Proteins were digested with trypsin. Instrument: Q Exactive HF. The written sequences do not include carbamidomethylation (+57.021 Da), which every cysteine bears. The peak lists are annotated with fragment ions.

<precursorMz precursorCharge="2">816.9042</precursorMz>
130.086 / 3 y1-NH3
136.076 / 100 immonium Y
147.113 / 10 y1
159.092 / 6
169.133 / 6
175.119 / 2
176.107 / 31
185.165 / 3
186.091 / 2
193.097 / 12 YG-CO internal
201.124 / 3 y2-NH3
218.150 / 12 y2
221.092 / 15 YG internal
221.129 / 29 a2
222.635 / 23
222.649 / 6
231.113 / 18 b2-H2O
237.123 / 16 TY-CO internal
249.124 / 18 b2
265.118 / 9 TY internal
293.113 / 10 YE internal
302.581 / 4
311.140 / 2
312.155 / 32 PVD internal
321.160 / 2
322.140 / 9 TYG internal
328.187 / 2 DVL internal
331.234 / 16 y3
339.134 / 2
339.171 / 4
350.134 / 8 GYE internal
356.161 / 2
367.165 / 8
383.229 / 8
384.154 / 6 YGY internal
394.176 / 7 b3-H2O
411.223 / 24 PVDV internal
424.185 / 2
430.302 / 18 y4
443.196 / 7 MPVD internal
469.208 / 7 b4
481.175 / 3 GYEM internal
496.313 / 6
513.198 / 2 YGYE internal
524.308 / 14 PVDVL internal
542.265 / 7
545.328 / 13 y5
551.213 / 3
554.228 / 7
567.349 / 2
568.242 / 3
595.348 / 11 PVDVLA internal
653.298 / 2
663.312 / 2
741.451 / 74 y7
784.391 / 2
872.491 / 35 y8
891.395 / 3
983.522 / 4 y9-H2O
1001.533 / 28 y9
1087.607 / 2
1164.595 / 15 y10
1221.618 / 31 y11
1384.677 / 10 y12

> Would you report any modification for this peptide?
No.

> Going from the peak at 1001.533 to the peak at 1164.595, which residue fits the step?
The spacing of 163.062 matches tyrosine (Y), whose residue mass is 163.063.

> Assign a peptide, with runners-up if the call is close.
FTYGYEMPVDVLAK - confident

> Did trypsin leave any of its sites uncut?
Count: 0.

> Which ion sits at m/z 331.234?
What appears at m/z 331.234 is y3, namely the last 3 residues (LAK), charge 1+.